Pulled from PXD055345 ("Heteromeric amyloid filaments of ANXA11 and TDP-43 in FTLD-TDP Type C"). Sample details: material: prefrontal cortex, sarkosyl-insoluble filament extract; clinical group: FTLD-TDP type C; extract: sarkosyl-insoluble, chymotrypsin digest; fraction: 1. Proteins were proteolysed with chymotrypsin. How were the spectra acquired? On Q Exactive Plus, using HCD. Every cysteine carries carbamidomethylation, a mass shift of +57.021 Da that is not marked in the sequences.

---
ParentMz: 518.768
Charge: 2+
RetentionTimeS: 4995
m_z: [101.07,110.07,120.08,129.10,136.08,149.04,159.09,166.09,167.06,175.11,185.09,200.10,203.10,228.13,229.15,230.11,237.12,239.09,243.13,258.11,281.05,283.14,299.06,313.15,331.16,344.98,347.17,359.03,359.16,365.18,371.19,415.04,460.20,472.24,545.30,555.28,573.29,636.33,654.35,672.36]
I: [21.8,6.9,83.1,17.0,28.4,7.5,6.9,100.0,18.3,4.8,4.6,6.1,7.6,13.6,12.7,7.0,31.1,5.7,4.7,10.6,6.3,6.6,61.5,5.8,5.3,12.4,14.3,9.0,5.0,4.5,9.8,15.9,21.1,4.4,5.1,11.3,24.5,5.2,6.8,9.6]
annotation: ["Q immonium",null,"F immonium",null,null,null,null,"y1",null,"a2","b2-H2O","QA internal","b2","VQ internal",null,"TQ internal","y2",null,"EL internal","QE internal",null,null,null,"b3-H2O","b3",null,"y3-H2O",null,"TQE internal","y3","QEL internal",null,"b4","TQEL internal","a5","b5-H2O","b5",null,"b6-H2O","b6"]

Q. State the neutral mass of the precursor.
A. Using (m/z − 1.00728) × 2, the mass is 1035.521 Da.

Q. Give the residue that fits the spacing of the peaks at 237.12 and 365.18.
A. The two peaks differ by 128.06; this matches glutamine (Q), residue mass 128.06.

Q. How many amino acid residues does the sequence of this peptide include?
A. The peptide is 9 residues long.

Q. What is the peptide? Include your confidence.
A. {"TTQELVQAF": "99%"}

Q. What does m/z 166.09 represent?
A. The ion y1 gives the peak at m/z 166.09; it corresponds to the last residue (F), charge 1+.